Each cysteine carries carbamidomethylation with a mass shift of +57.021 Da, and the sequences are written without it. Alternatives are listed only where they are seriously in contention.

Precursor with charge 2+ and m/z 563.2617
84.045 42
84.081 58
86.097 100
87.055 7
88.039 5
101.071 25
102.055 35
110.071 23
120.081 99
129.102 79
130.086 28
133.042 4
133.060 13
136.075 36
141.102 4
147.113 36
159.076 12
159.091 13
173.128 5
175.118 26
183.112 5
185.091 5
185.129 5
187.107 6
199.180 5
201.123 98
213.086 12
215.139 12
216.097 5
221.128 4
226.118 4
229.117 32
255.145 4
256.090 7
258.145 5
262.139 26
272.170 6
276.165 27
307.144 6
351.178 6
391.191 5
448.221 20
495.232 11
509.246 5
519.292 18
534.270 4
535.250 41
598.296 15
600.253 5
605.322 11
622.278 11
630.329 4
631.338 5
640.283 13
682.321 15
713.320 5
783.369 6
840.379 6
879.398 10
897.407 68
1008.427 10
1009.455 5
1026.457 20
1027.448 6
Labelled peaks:
| m/z | ion |
|---|---|
| 147.113 | y_1 +K |
| 262.139 | y_2 +D |
| 448.221 | y_3 +W |
| 535.250 | y_4 +S |
| 682.321 | y_5 +F |
| 783.369 | y_6 +T |
| 840.379 | y_7 +G |
| 897.407 | y_8 +G |
| 1026.457 | y_9 +E |
| 229.117 | b_2 +VE |
| 129.102 | y_1-H2O |
| 130.086 | y_1-NH3 |
| 879.398 | y_8-H2O |
| 1008.427 | y_9-H2O |
| 201.123 | a_2 |
| 258.145 | a_3 |
| 159.076 | internal GT |
| 216.097 | internal GGT |
| 84.045 | E-H2O immonium |
| 84.081 | K-NH3 immonium |
| 88.039 | D immonium |
| 102.055 | E immonium |
| 120.081 | F immonium |
| 159.091 | W immonium |
Sequences that fit:
1. VEGGTFSWDK - almost certain, 99%
Molecular formula: C51H72N12O17; Bonds covered: 9 of 9

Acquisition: organism=Mytilus edulis. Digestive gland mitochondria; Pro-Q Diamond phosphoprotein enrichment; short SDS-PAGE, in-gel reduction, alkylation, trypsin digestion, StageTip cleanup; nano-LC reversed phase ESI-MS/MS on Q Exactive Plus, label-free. The sample: material: digestive gland mitochondria; extract: phosphoprotein enrichment; treatment: normoxic control. For digestion, trypsin was used.